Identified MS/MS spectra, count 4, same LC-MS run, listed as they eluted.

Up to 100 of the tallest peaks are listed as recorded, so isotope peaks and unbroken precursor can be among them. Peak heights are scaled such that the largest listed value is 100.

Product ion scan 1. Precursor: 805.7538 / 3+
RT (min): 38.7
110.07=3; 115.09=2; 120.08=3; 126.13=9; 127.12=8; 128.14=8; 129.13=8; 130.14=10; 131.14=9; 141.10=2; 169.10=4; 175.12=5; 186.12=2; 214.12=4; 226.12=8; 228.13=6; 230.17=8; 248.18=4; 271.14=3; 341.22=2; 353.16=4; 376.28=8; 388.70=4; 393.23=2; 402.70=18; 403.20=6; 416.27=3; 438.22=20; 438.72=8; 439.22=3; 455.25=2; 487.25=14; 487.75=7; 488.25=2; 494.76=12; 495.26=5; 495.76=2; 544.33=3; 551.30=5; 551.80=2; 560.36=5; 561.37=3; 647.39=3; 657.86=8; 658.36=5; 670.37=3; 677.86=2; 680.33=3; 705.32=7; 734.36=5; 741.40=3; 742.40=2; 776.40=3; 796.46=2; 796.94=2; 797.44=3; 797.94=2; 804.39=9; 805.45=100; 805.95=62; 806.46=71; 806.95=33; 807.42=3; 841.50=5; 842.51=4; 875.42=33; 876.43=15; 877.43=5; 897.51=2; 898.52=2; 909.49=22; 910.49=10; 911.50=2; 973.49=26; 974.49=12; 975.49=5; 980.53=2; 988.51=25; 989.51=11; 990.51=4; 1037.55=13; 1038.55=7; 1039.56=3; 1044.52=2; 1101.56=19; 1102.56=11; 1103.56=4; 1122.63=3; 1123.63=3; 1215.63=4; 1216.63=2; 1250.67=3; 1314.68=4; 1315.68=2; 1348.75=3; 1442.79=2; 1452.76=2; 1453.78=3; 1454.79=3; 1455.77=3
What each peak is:
175.12 → y1
416.27 → y4
734.36 → y7
973.49 → y10
487.25 → y10^2
1044.52 → y11
1101.56 → y12
705.32 → b4
875.42 → b6
988.51 → b7
1215.63 → b9
1314.68 → b10
1442.79 → b12
670.37 → y7-CH4SO
741.40 → y8-CH4SO
909.49 → y10-CH4SO
980.53 → y11-CH4SO
1037.55 → y12-CH4SO
226.12 → int. GAP
228.13 → int. VGA
271.14 → int. NVG
341.22 → int. IIN
230.17 → cleaved tag
126.13 → tag reporter
127.12 → tag reporter
128.14 → tag reporter
129.13 → tag reporter
130.14 → tag reporter
131.14 → tag reporter
487.75 → y10^2+i
488.25 → y10^2+2i
742.40 → y8-CH4SO+i
876.43 → b6+i
877.43 → b6+2i
910.49 → y10-CH4SO+i
911.50 → y10-CH4SO+2i
974.49 → y10+i
975.49 → y10+2i
989.51 → b7+i
990.51 → b7+2i
1038.55 → y12-CH4SO+i
1039.56 → y12-CH4SO+2i
1102.56 → y12+i
1103.56 → y12+2i
1216.63 → b9+i
1315.68 → b10+i
Likeliest peptide: (+229.16)-SNC(+57.02)NVAIINVGAPAAGM(+15.99)NAAVR
Confidence: highly likely, 90%
Monoisotopic mass: 2414.2361 Da; Matched intensity: 44%; Cleavages seen: 10 of 21

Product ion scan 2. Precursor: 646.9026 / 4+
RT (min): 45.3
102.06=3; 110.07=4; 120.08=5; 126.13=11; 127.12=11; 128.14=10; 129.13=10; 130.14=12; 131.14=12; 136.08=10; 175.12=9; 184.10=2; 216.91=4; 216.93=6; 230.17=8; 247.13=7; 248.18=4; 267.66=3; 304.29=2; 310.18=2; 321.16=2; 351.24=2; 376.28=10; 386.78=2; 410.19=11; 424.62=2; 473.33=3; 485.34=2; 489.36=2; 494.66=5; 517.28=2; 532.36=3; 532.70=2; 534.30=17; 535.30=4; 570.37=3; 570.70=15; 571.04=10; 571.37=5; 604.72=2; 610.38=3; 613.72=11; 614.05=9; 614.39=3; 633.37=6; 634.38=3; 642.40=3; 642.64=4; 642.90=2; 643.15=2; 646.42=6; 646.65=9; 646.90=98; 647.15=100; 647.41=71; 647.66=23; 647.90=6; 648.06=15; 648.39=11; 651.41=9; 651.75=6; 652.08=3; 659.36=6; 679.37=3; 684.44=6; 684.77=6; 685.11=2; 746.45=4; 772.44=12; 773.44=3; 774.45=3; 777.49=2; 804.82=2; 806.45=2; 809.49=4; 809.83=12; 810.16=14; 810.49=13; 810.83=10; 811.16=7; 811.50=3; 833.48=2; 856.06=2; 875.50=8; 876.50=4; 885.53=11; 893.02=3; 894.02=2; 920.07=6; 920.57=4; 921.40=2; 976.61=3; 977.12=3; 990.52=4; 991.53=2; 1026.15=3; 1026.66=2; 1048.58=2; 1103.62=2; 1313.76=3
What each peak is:
175.12 → y1
534.30 → y4
267.66 → y4^2
633.37 → y5
746.45 → y6
875.50 → y7
990.52 → y8
1103.62 → y9
1313.76 → y11
893.02 → y13^2
351.24 → b2^2
424.62 → b5^3
494.66 → b7^3
532.36 → b8^3
570.70 → b9^3
920.07 → b10^2
613.72 → b10^3
976.61 → b11^2
651.41 → b11^3
1026.15 → b12^2
684.44 → b12^3
321.16 → y2-NH3
517.28 → y4-NH3
642.40 → prec-H2O^4
642.64 → prec-NH3^4
646.90 → prec^4
102.06 → E immonium
136.08 → Y immonium
230.17 → cleaved tag
126.13 → tag reporter
127.12 → tag reporter
128.14 → tag reporter
129.13 → tag reporter
130.14 → tag reporter
131.14 → tag reporter
532.70 → b8^3+i
535.30 → y4+i
571.04 → b9^3+i
571.37 → b9^3+2i
614.05 → b10^3+i
634.38 → y5+i
642.90 → prec-NH3^4+i
643.15 → prec-NH3^4+2i
647.15 → prec^4+i
647.41 → prec^4+2i
647.66 → prec^4+3i
651.75 → b11^3+i
652.08 → b11^3+2i
684.77 → b12^3+i
876.50 → y7+i
920.57 → b10^2+i
977.12 → b11^2+i
991.53 → y8+i
1026.66 → b12^2+i
Likeliest peptide: (+229.16)-K(+229.16)NVNK(+229.16)PLLDEIVPVYR
Confidence: almost certain, 99%
Monoisotopic mass: 2583.5721 Da; Matched intensity: 71%; Cleavages seen: 10 of 15

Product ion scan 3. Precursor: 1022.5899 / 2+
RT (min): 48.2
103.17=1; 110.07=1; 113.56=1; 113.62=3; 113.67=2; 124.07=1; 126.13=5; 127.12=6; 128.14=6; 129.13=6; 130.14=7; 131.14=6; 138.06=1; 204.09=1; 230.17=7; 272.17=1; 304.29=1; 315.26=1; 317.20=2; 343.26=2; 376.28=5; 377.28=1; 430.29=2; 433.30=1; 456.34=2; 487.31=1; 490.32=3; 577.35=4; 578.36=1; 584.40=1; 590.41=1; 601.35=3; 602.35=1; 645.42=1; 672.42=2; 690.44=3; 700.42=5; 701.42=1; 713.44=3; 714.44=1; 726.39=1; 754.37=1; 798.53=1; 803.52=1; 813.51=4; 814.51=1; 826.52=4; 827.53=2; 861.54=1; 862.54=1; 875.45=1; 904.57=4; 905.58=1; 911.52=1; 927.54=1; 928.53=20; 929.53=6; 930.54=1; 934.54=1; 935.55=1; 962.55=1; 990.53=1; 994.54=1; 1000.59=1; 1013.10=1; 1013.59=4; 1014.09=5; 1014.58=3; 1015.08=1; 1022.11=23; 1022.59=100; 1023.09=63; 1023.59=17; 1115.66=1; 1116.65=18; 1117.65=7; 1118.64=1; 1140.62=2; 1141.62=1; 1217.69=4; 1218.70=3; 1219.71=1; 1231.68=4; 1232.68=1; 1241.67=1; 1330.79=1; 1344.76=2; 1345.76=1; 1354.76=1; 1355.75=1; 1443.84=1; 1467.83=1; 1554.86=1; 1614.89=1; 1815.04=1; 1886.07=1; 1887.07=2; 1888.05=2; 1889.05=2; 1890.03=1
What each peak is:
376.28 → y1
433.30 → y2
490.32 → y3
577.35 → y4
690.44 → y5
803.52 → y6
904.57 → y7
1116.65 → y9
1231.68 → y10
1344.76 → y11
1443.84 → y12
1614.89 → y14
317.20 → b1
430.29 → b2
487.31 → b3
601.35 → b4
700.42 → b5
813.51 → b6
928.53 → b7
1140.62 → b9
1241.67 → b10
1354.76 → b11
1467.83 → b12
1554.86 → b13
672.42 → y5-H2O
911.52 → b7-NH3
1013.59 → prec-H2O^2
1022.59 → prec^2
230.17 → cleaved tag
126.13 → tag reporter
127.12 → tag reporter
128.14 → tag reporter
129.13 → tag reporter
130.14 → tag reporter
131.14 → tag reporter
377.28 → y1+i
578.36 → y4+i
602.35 → b4+i
701.42 → b5+i
814.51 → b6+i
929.53 → b7+i
930.54 → b7+2i
1023.09 → prec^2+i
1023.59 → prec^2+2i
1117.65 → y9+i
1118.64 → y9+2i
1141.62 → b9+i
1232.68 → y10+i
1345.76 → y11+i
1355.75 → b11+i
Likeliest peptide: (+229.16)-SLGNVIDPDTIISGGK(+229.16)
Confidence: almost certain, 99%
Monoisotopic mass: 2043.1618 Da; Matched intensity: 79%; Cleavages seen: 14 of 15

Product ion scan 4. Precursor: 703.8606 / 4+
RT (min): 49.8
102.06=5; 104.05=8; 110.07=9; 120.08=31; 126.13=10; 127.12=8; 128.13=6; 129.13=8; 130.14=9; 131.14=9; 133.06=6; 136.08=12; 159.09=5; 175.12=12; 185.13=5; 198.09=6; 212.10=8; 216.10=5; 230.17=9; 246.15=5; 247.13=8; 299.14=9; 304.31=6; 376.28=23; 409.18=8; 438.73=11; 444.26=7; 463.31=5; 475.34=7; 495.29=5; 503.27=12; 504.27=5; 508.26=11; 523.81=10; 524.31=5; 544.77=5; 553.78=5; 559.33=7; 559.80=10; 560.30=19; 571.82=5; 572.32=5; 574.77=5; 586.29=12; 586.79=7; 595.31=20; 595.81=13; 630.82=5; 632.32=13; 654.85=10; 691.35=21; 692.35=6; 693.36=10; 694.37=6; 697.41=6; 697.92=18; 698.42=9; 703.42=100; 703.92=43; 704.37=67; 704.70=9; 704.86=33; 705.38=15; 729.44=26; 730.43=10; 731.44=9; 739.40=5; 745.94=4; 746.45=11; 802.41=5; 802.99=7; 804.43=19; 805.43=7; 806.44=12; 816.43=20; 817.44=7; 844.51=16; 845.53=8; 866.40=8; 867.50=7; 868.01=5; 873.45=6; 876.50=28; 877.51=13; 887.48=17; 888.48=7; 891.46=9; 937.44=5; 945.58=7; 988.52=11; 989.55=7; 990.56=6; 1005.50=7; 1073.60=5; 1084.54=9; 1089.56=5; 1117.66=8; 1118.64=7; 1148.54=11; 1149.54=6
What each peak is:
175.12 → y1
409.18 → y3
508.26 → y4
866.40 → y8
937.44 → y9
1148.54 → y11
574.77 → y11^2
729.44 → b5
876.50 → b6
1117.66 → b9
444.26 → y4-CH4SO
802.41 → y8-CH4SO
1084.54 → y11-CH4SO
198.09 → int. AGS-H2O
216.10 → int. AGS
102.06 → E immonium
104.05 → M immonium
120.08 → F immonium
230.17 → cleaved tag
126.13 → tag reporter
127.12 → tag reporter
128.13 → tag reporter
129.13 → tag reporter
130.14 → tag reporter
131.14 → tag reporter
730.43 → b5+i
877.51 → b6+i
1149.54 → y11+i
Likeliest peptide: (+229.16)-LISGEFIGALAM(+15.99)SEPNAGSDVVSM(+15.99)R
Confidence: almost certain, 99%
Monoisotopic mass: 2811.3986 Da; Matched intensity: 25%; Cleavages seen: 9 of 24

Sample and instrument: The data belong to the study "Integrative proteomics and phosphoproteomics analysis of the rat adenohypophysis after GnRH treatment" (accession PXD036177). The biological material was derived from Rattus norvegicus. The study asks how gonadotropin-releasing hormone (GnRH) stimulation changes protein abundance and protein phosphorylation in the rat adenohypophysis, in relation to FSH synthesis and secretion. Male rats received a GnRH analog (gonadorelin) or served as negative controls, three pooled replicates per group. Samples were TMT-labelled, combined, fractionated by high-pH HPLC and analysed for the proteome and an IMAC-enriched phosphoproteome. The protease used was trypsin. MS/MS on Q Exactive HF, fragmentation by HCD.